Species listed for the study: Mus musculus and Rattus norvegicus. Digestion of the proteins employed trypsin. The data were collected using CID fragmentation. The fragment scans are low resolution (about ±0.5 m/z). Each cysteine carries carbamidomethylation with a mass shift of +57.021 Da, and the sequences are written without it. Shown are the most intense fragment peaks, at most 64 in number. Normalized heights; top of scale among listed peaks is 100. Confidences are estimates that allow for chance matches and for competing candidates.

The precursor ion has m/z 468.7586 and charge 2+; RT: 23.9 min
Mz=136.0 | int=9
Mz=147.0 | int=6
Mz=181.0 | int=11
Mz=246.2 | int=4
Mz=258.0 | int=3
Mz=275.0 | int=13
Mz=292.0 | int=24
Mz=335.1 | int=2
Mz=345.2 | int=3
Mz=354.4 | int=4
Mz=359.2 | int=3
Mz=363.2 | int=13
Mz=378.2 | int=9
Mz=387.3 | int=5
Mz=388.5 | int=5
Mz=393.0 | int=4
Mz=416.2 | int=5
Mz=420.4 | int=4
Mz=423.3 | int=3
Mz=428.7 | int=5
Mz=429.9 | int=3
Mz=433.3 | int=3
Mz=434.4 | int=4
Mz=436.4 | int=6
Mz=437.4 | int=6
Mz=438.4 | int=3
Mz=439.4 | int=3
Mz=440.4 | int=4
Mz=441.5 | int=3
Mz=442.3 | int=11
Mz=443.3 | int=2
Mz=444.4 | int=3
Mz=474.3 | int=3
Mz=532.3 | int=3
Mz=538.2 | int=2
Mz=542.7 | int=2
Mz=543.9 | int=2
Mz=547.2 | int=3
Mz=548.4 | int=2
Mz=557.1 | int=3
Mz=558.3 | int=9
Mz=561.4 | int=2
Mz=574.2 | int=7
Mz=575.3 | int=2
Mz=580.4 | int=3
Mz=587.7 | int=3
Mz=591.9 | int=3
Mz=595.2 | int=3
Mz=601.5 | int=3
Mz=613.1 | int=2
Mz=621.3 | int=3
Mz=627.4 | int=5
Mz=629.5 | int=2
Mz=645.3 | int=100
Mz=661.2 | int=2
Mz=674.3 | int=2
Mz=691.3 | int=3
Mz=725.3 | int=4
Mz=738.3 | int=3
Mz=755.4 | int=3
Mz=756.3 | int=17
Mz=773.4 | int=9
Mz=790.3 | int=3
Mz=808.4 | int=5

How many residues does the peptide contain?
Residue count: 8.

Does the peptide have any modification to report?
No modifications to list.

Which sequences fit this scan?
YQSNVVVK
Certainty: almost certain

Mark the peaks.
| m/z | ion |
|---|---|
| 147.0 | y1 |
| 246.2 | y2 |
| 275.0 | b2-NH3 |
| 292.0 | b2 |
| 345.2 | y3 |
| 378.2 | y7-H2O^2+ |
| 558.3 | y5 |
| 574.2 | b5-H2O |
| 575.3 | b5-H2O M+1 |
| 627.4 | y6-H2O |
| 645.3 | y6 |
| 674.3 | b6-NH3 |
| 691.3 | b6 |
| 755.4 | y7-H2O |
| 756.3 | y7-NH3 |
| 773.4 | y7 |
| 790.3 | b7 |